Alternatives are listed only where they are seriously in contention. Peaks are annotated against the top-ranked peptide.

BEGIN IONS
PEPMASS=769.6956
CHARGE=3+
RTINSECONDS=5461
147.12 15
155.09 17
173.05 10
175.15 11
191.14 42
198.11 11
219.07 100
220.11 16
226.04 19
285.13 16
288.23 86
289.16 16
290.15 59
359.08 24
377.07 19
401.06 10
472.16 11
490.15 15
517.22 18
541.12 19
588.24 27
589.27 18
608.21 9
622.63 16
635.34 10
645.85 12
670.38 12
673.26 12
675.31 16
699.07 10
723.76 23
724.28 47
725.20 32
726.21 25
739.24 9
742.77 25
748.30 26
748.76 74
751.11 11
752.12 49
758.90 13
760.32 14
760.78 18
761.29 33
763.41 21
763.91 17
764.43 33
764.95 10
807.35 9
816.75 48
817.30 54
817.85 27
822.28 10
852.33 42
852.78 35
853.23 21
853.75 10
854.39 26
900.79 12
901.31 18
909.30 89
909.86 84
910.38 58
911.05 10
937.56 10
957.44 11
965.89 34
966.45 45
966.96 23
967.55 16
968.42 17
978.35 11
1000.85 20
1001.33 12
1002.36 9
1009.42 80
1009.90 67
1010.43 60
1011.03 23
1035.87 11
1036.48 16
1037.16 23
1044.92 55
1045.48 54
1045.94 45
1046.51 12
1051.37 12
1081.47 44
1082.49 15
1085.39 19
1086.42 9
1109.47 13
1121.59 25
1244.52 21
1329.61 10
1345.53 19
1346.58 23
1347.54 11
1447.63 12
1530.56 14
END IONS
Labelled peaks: 175.15 y1, 288.23 y2, 517.22 y4, 588.24 y5, 854.39 y7, 1081.47 y9, 1244.52 y10, 1345.53 y11, 673.26 y11 2+, 724.28 y12 2+, 817.30 y14 2+, 852.33 y15 2+, 909.30 y16 2+, 966.45 y17 2+, 1009.42 y18 2+, 1044.92 y19 2+, 219.07 b2, 290.15 b3, 377.07 b4, 490.15 b5, 675.31 b7, 359.08 b4-H2O, 472.16 b5-H2O, 191.14 a2, 763.91 precursor-H2O 3+, 1082.49 y9 13C
Proposed peptide: M[Oxidation]AASLNAGETTYNLEHANDLR
Estimated probability: 0.99
PTMs: oxidation on M1 | Elemental formula: C95H151N29O36S | Mass error: +2.3 ppm | Intensity explained: 38% | Bond coverage: 15 of 20 | Protein: Rabenosyn-5 (Rbsn, Q80Y56) | Order taken from the database: M1-A2, G8-E9, N13-L14, E15-H16, N18-D19

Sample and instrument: Sample from Mus musculus. Digest: trypsin. Spectra from Orbitrap Fusion Lumos, fragmentation method HCD. Fragment masses are of low resolution, good to about 0.5 m/z.